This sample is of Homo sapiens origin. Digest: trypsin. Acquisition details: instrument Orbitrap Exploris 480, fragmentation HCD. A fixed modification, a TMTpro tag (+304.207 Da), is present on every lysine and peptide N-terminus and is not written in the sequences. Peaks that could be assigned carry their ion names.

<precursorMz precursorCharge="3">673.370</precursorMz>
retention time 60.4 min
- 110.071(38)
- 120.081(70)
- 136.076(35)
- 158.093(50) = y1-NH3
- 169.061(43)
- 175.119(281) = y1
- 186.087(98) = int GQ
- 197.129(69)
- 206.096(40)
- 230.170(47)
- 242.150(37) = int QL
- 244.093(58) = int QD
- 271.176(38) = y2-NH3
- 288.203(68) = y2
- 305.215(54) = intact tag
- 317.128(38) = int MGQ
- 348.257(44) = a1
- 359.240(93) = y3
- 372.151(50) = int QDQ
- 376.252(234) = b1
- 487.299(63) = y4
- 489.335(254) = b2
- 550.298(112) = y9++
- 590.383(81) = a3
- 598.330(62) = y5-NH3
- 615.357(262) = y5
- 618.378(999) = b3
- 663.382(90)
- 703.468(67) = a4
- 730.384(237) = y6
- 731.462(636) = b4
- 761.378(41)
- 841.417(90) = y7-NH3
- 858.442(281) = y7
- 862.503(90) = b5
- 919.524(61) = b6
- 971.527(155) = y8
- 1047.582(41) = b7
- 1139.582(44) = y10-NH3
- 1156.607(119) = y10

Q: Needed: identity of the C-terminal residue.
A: Arginine, R.

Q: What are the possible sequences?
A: ALELMGQLQDQQALR - very strong

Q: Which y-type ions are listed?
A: y1, y2, y3, y4, y5, y6, y7, y8, y9 and y10.